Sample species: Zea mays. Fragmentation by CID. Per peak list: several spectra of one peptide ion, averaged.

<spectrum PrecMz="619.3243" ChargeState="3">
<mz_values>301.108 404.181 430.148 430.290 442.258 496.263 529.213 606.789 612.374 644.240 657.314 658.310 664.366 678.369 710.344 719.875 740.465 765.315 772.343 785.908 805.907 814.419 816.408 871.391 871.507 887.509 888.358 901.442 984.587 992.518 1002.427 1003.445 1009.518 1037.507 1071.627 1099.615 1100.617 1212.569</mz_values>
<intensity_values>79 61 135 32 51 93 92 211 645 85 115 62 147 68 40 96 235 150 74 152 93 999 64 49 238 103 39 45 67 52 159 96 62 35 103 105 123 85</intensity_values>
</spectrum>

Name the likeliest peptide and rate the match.
DIGDQEVDIMKPLQVR
ID confidence: 99%

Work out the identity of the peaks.
301.108 int(GDQ)
430.148 int(GDQE)
529.213 b5
612.374 y5
664.366 y11++
719.875 y12-NH3++
740.465 y6
785.908 y13++
805.907 y14-NH3++
814.419 y14++
871.507 y7
984.587 y8
1099.615 y9
1100.617 y9 13C

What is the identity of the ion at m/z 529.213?
The peak at m/z 529.213 belongs to b5, i.e. the first 5 residues (DIGDQ), charge 1+.

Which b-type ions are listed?
b5.

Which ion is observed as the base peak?
m/z 814.419 = y14++; the last 14 residues (GDQEVDIMKPLQVR), charge 2+.

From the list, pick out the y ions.
y5, y6, y7, y8, y9, y11, y13 and y14.